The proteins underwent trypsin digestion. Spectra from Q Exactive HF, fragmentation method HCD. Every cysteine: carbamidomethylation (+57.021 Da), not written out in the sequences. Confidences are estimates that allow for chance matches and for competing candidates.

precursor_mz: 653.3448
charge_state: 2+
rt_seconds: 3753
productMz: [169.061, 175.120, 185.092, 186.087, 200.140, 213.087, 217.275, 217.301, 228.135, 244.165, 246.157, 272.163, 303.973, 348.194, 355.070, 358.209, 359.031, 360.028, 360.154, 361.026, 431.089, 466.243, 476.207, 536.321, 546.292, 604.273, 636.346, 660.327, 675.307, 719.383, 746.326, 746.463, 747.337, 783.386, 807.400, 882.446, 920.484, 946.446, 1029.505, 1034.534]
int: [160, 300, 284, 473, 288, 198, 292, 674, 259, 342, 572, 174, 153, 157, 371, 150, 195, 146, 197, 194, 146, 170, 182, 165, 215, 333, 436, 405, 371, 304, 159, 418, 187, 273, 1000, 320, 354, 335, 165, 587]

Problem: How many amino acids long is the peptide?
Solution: It contains 12 residues.

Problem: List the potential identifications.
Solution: TGINLFNSTNPK
Confidence: 99%

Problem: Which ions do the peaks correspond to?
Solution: y2 (244.165), b3 (272.163), y3 (358.209), y5 (546.292), y6 (660.327), y7 (807.400), y8 (920.484), y9 (1034.534)
Probably mixed in: DPFYM(ox)GLYQR, charge 2, m/z 653.30; its peaks: y1 (175.120), b2 (213.087), b3 (360.154), y3 (466.243), y5 (636.346), y6 (783.386), y7 (946.446)